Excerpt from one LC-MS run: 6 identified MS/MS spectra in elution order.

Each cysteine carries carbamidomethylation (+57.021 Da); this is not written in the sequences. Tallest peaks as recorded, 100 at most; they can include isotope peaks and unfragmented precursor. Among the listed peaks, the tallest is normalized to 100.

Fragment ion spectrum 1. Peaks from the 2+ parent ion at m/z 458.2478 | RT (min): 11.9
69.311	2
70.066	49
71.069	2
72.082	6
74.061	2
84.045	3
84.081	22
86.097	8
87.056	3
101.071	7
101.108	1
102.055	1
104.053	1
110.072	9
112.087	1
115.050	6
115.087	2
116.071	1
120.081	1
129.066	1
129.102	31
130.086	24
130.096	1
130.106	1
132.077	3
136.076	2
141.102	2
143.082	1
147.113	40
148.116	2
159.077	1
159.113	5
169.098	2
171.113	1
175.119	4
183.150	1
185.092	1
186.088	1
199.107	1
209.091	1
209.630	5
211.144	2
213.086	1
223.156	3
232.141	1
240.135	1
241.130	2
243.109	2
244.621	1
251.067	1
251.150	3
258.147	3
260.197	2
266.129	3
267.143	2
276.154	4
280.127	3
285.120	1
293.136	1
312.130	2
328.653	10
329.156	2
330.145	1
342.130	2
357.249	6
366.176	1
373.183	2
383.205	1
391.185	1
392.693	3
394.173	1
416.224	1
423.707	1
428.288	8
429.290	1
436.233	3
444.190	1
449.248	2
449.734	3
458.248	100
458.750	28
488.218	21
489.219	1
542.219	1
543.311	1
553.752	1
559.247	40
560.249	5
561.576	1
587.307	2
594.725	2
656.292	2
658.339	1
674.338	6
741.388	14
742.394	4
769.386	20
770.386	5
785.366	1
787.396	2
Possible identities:
1. TRDDAPLK - 0.99
Fragment assignments: 70.066 is immonium P, 71.069 is immonium P M+1, 74.061 is a_1, 84.081 is immonium K-17, 86.097 is immonium L/I, 101.108 is immonium K, 112.087 is immonium R-17, 129.102 is y_1-18, 130.086 is y_1-17, 130.106 is y_1-18 M+1, 141.102 is int AP-28, 147.113 is y_1, 148.116 is y_1 M+1, 169.098 is int AP, 183.150 is int PL-28, 211.144 is int PL, 241.130 is b_2-17, 260.197 is y_2, 280.127 is b_5(2+), 328.653 is b_6(2+), 329.156 is b_6(2+) M+1, 357.249 is y_3, 373.183 is b_3, 428.288 is y_4, 429.290 is y_4 M+1, 449.248 is precursor-18(2+), 449.734 is precursor-17(2+), 458.248 is precursor(2+), 458.750 is precursor(2+) M+1, 542.219 is b_5-17, 543.311 is y_5, 559.247 is b_5, 560.249 is b_5 M+1, 656.292 is b_6, 658.339 is y_6, 741.388 is a_7, 742.394 is a_7 M+1, 769.386 is b_7, 770.386 is b_7 M+1
Probable second peptide in the scan: GGQSVPDEK [z=2] - 115.050 is b_2, 243.109 is b_3, 276.154 is y_2, 391.185 is y_3, 587.307 is y_5, 674.338 is y_6

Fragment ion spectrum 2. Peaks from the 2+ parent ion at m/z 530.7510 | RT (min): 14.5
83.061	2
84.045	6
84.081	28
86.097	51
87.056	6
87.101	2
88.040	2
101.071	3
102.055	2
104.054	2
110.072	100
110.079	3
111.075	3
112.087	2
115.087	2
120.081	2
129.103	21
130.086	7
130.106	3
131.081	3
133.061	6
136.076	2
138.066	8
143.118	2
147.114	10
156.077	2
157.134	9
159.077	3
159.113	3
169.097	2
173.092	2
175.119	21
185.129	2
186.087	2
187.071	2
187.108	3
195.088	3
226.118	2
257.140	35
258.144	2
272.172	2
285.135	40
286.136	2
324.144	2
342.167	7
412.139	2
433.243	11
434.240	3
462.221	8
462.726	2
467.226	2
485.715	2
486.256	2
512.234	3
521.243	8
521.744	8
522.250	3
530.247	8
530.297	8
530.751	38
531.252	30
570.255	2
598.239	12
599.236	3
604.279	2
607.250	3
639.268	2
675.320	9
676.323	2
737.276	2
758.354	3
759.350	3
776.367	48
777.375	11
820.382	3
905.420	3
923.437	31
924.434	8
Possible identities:
1. HFTAHYER - 0.99
Fragment assignments: 84.045 is immonium E-18, 102.055 is immonium E, 110.072 is immonium H, 111.075 is immonium H M+1, 112.087 is immonium R-17, 120.081 is immonium F, 136.076 is immonium Y, 173.092 is int TA, 175.119 is y_1, 257.140 is a_2, 258.144 is a_2 M+1, 285.135 is b_2, 286.136 is b_2 M+1, 462.221 is y_7(2+), 462.726 is y_7(2+) M+1, 467.226 is y_3, 530.751 is precursor(2+), 531.252 is precursor(2+) M+1, 604.279 is y_4, 675.320 is y_5, 676.323 is y_5 M+1, 758.354 is y_6-18, 776.367 is y_6, 777.375 is y_6 M+1, 905.420 is y_7-18, 923.437 is y_7, 924.434 is y_7 M+1

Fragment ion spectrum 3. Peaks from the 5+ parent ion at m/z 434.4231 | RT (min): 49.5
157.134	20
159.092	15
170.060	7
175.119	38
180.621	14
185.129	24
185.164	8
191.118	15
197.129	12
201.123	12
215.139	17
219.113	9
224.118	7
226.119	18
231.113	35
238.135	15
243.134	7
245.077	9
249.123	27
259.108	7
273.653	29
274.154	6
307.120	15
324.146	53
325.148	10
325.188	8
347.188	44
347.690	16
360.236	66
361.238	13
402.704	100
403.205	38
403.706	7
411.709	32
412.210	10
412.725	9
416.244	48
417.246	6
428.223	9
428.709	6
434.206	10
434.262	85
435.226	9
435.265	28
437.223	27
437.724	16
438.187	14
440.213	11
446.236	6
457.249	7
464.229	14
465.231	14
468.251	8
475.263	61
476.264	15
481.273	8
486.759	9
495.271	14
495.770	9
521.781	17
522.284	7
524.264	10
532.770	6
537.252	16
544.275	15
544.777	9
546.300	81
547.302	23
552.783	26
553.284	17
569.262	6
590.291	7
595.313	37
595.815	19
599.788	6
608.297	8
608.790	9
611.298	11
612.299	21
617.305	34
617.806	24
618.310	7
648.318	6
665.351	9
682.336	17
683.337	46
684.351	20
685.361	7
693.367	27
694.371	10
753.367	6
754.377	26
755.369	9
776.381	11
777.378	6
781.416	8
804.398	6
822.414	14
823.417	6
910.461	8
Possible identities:
1. WHNVKPQVDEIEFADGKR - 0.99
Fragment assignments: 159.092 is y_4(3+), 175.119 is y_1, 180.621 is y_3(2+), 191.118 is int FA-28, 215.139 is int EI-28, 219.113 is int FA, 226.119 is int PQ, 238.135 is y_4(2+), 243.134 is int EI, 245.077 is int DE, 273.653 is y_5(2+), 274.154 is y_5(2+) M+1, 324.146 is b_2, 325.148 is b_2 M+1, 325.188 is int PQV, 347.188 is y_6(2+), 347.690 is y_6(2+) M+1, 360.236 is y_3, 361.238 is y_3 M+1, 402.704 is y_7-18(2+), 403.205 is y_7-18(2+) M+1, 403.706 is y_7-18(2+) M+2, 411.709 is y_7(2+), 412.210 is y_7(2+) M+1, 437.223 is b_7-17(2+), 437.724 is b_7-17(2+) M+1, 438.187 is b_3, 440.213 is int PQVD, 457.249 is y_4-18, 468.251 is y_8(2+), 475.263 is y_4, 476.264 is y_4 M+1, 486.759 is b_8-17(2+), 495.271 is b_8(2+), 495.770 is b_8(2+) M+1, 524.264 is y_9-17(2+), 532.770 is y_9(2+), 537.252 is b_4, 544.275 is b_9-17(2+), 544.777 is b_9-17(2+) M+1, 546.300 is y_5, 547.302 is y_5 M+1, 552.783 is b_9(2+), 553.284 is b_9(2+) M+1, 590.291 is y_10(2+), 608.297 is b_10-18(2+), 608.790 is b_10-17(2+), 617.305 is b_10(2+), 617.806 is b_10(2+) M+1, 618.310 is b_10(2+) M+2, 665.351 is b_5, 682.336 is int PQVDEI, 693.367 is y_6, 694.371 is y_6 M+1, 804.398 is y_7-18, 822.414 is y_7, 823.417 is y_7 M+1

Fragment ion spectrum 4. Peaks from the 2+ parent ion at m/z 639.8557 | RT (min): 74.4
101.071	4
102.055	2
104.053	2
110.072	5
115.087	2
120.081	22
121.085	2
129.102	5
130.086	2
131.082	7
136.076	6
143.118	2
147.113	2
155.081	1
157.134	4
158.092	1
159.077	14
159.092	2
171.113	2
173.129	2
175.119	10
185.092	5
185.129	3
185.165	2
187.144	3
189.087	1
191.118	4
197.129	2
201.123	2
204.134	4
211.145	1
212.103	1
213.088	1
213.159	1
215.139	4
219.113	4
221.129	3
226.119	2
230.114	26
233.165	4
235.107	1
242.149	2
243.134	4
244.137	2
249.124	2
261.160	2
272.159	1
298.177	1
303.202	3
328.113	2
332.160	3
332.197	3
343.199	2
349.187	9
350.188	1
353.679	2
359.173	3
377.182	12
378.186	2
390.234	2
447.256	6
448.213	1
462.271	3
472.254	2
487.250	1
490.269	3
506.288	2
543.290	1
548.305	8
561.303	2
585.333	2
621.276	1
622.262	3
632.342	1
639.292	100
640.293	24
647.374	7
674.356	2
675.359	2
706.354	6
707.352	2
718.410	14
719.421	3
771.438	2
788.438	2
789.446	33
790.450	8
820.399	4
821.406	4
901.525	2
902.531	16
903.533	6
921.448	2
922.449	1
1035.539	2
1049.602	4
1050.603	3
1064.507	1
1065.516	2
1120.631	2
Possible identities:
1. SAAFIAAVTGSVGK - 0.99
Fragment assignments: 120.081 is immonium F, 121.085 is immonium F M+1, 129.102 is y_1-18, 130.086 is y_1-17, 131.082 is a_2, 143.118 is int AV-28, 147.113 is y_1, 157.134 is int IA-28, 159.077 is b_2, 171.113 is int AV, 173.129 is int VT-28, 185.129 is int IA, 191.118 is int AF-28, 201.123 is int VT, 204.134 is y_2, 212.103 is b_3-18, 219.113 is int AF, 230.114 is b_3, 233.165 is int FI-28, 242.149 is int AAV, 261.160 is int FI, 272.159 is int AVT, 303.202 is y_3, 332.197 is int AFI, 343.199 is int AAVT, 349.187 is a_4, 350.188 is a_4 M+1, 359.173 is b_4-18, 377.182 is b_4, 378.186 is b_4 M+1, 390.234 is y_4, 447.256 is y_5, 462.271 is a_5, 472.254 is b_5-18, 490.269 is b_5, 543.290 is b_6-18, 548.305 is y_6, 561.303 is b_6, 632.342 is b_7, 647.374 is y_7, 718.410 is y_8, 771.438 is y_9-18, 789.446 is y_9, 790.450 is y_9 M+1, 902.531 is y_10, 903.533 is y_10 M+1, 1049.602 is y_11, 1050.603 is y_11 M+1, 1120.631 is y_12

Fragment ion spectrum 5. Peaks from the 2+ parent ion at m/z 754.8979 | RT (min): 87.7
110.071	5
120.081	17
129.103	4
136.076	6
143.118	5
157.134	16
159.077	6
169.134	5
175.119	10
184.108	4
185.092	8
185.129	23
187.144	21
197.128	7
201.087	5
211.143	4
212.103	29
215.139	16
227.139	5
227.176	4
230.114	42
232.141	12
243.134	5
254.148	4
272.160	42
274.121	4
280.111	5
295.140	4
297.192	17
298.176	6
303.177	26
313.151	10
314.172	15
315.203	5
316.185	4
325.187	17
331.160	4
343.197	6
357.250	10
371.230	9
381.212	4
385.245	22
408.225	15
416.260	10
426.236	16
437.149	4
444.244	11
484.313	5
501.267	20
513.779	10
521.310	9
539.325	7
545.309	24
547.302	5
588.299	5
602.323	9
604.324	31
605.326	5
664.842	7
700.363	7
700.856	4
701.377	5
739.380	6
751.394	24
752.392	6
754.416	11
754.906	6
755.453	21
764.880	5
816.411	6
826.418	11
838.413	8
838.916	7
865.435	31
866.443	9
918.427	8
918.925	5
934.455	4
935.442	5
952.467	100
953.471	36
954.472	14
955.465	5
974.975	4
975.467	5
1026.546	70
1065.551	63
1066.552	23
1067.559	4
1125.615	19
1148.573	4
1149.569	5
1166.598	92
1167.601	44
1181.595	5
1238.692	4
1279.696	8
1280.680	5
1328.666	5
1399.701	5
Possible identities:
1. GATITLSNFGMIAGR - 0.99
Fragment assignments: 120.081 is immonium F, 157.134 is int IA-28, 175.119 is y_1, 185.129 is int IA, 187.144 is int TI-28, 197.128 is int TI-18, 212.103 is b_3-18, 215.139 is int TI, 230.114 is b_3, 232.141 is y_2, 298.176 is int TIT-18, 303.177 is y_3, 315.203 is a_4, 316.185 is int TIT, 325.187 is b_4-18, 343.197 is b_4, 416.260 is y_4, 426.236 is b_5-18, 444.244 is b_5, 547.302 is y_5, 604.324 is y_6, 605.326 is y_6 M+1, 751.394 is y_7, 752.392 is y_7 M+1, 865.435 is y_8, 866.443 is y_8 M+1, 934.455 is y_9-18, 935.442 is y_9-17, 952.467 is y_9, 953.471 is y_9 M+1, 954.472 is y_9 M+2, 1065.551 is y_10, 1066.552 is y_10 M+1, 1067.559 is y_10 M+2, 1149.569 is y_11-17, 1166.598 is y_11, 1167.601 is y_11 M+1
Probable second peptide in the scan: SALIVPIDLSPQEK [z=2] - 159.077 is b_2, 272.160 is b_3, 385.245 is b_4, 484.313 is b_5, 501.267 is y_4, 588.299 is y_5, 816.411 is y_7, 1026.546 is y_9, 1125.615 is y_10, 1238.692 is y_11

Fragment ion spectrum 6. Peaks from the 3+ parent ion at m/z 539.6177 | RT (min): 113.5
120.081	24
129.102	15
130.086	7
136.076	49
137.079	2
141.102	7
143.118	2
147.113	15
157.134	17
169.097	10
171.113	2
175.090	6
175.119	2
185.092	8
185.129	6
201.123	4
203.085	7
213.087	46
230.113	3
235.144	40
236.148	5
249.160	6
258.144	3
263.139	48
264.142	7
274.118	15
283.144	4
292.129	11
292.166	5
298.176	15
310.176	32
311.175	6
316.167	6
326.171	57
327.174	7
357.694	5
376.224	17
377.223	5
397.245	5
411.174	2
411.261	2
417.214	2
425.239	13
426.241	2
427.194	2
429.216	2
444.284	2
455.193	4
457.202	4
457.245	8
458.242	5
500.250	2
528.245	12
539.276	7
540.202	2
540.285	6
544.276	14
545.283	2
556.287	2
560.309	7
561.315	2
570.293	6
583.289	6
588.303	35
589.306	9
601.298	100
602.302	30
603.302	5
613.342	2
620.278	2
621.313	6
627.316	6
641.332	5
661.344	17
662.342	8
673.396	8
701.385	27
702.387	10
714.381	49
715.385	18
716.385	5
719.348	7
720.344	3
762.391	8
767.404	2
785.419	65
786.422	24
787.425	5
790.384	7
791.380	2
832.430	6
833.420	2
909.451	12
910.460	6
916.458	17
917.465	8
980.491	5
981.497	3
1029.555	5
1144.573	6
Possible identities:
1. VYIPDIMAIGSFYK - 0.99
Fragment assignments: 120.081 is immonium F, 129.102 is y_1-18, 130.086 is y_1-17, 136.076 is immonium Y, 137.079 is immonium Y M+1, 143.118 is int IG-28, 147.113 is y_1, 157.134 is int AI-28, 171.113 is int IG, 175.090 is int MA-28, 185.092 is int PD-28, 185.129 is int AI, 203.085 is int MA, 213.087 is int PD, 235.144 is a_2, 236.148 is a_2 M+1, 258.144 is int IGS, 263.139 is b_2, 264.142 is b_2 M+1, 274.118 is int GSF-18, 292.129 is int GSF, 292.166 is y_2-18, 310.176 is y_2, 316.167 is int IMA, 326.171 is int IPD, 327.174 is int IPD M+1, 357.694 is y_6(2+), 376.224 is b_3, 377.223 is b_3 M+1, 455.193 is int GSFY, 457.245 is y_3, 528.245 is int PDIMA, 544.276 is y_4, 545.283 is y_4 M+1, 560.309 is a_5, 561.315 is a_5 M+1, 570.293 is b_5-18, 583.289 is y_5-18, 588.303 is b_5, 589.306 is b_5 M+1, 601.298 is y_5, 602.302 is y_5 M+1, 603.302 is y_5 M+2, 621.313 is y_11(2+), 641.332 is int PDIMAI, 673.396 is a_6, 701.385 is b_6, 702.387 is b_6 M+1, 714.381 is y_6, 715.385 is y_6 M+1, 716.385 is y_6 M+2, 767.404 is y_7-18, 785.419 is y_7, 786.422 is y_7 M+1, 787.425 is y_7 M+2, 832.430 is b_7, 916.458 is y_8, 917.465 is y_8 M+1, 1144.573 is y_10

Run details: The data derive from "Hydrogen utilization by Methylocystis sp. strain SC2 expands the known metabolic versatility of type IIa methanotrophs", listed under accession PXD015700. Sample organism: Methylocystis hydrogenophila. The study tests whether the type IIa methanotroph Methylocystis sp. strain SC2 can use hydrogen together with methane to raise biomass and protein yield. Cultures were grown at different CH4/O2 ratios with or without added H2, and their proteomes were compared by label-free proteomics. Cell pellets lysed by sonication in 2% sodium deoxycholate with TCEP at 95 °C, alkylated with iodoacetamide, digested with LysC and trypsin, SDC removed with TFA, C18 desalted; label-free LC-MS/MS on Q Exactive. Sample conditions: strain: SC2; material: cells. The digesting enzyme was trypsin. Note that the instrument was Q Exactive.